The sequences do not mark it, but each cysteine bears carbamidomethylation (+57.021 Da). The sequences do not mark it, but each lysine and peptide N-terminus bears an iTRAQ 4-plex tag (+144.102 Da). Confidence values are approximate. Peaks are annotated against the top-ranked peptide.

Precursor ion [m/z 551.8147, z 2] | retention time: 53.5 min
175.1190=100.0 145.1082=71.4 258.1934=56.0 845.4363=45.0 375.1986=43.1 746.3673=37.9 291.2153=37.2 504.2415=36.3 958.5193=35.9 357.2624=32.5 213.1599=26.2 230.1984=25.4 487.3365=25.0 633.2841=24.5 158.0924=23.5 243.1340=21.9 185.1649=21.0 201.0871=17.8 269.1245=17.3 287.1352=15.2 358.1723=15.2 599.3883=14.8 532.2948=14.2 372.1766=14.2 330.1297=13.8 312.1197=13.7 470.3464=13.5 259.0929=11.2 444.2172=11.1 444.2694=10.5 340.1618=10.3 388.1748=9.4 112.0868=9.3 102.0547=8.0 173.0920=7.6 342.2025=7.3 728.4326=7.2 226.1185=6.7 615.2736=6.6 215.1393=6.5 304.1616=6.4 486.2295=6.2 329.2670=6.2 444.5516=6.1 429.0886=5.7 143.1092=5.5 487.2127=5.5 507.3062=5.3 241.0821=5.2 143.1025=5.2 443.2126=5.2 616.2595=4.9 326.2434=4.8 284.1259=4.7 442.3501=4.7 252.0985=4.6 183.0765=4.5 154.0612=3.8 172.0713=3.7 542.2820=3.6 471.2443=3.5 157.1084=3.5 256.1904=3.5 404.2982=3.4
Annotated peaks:
* 175.1190 = y1
* 145.1082 = cleaved tag
* 258.1934 = b1
* 845.4363 = y7
* 375.1986 = y3
* 746.3673 = y6
* 504.2415 = y4
* 357.2624 = b2
* 213.1599 = VI internal
* 230.1984 = a1
* 633.2841 = y5
* 158.0924 = y1-NH3
* 243.1340 = IE internal
* 185.1649 = VI-CO internal
* 201.0871 = EA internal
* 287.1352 = y2-NH3
* 358.1723 = y3-NH3
* 599.3883 = b4
* 372.1766 = IEE internal
* 330.1297 = EEA internal
* 312.1197 = EEA-H2O internal
* 470.3464 = b3
* 259.0929 = EE internal
* 112.0868 = Imm-R-NH3
* 102.0547 = Imm-E
* 173.0920 = EA-CO internal
* 342.2025 = VIE internal
* 728.4326 = b5
* 615.2736 = y5-H2O
* 215.1393 = IE-CO internal
* 304.1616 = y2
* 486.2295 = y4-H2O
* 329.2670 = a2
* 487.2127 = y4-NH3
* 241.0821 = EE-H2O internal
* 443.2126 = IEEA internal
* 616.2595 = y5-NH3
* 442.3501 = a3
* 183.0765 = EA-H2O internal
* 471.2443 = VIEE internal
* 157.1084 = y1-H2O
Peptide call: LVIEEAER
Assignment confidence: 99%
Mods: only the fixed ones
Elemental formula: C45[13C]3H83N12[15N]O16
Mass error: -0.3 ppm
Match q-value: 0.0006
Source protein: T-complex protein 1 subunit delta (CCT4, P50991)
Organism: Homo sapiens
Measured neutral mass: 1101.615 Da

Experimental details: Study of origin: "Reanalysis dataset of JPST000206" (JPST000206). Sample: Homo sapiens. Recorded for this sample: strain: HCT116; material: cells; extract: IMAC phosphopeptide enrichment; itraq mix: metastatic clone (116, 117) and non-metastatic parent clone (114, 115). Cleavage enzyme: trypsin. Acquired on LTQ Orbitrap Velos.